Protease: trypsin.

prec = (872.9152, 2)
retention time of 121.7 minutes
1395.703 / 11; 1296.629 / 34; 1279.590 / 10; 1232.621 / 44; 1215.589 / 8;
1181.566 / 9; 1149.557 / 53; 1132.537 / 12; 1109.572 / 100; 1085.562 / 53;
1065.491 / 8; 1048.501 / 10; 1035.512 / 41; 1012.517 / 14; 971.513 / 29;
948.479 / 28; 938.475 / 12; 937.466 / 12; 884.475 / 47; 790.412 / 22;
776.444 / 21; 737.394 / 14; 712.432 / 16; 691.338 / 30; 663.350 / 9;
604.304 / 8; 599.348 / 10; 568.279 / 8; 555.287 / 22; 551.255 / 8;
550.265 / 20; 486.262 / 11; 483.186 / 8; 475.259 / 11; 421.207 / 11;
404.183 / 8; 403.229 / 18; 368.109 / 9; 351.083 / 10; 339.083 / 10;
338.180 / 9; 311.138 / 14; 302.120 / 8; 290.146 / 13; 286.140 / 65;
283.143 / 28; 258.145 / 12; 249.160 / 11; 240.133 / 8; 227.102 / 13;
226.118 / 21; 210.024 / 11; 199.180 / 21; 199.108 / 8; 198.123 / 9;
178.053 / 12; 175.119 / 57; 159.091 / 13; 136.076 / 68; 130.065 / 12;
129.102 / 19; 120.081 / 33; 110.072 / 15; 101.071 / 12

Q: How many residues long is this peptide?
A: It contains 15 residues.

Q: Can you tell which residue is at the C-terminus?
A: R, that is, arginine.

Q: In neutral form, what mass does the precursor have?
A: M = (m/z − 1.00728) × 2 = 1743.816 Da.

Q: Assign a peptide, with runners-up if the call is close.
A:
1. GDIYFNSGDLLM(+15.99)IDR, 0.99

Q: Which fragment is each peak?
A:
* 136.08 = imm(Y)
* 286.14 = b3+
* 175.12 = y1+
* 1149.56 = y10+
* 1085.56 = y10-CH4SO+
* 1232.62 = y11-CH4SO+
* 1035.51 = y9+
* 1296.63 = y11+
* 120.08 = imm(F)
* 971.51 = y9-CH4SO+
* 948.48 = y8+
* 550.27 = y4+
* 403.23 = y3+
* 712.43 = y6-CH4SO+
* 290.15 = y2+
* 1132.54 = y10-NH3+
* 258.15 = a3+
* 1279.59 = y11-NH3+
* 599.35 = y5-CH4SO+
* 663.35 = y5+

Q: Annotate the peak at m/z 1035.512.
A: At m/z 1035.512: y9+, corresponding to the last 9 residues (SGDLLMIDR), charge 1+.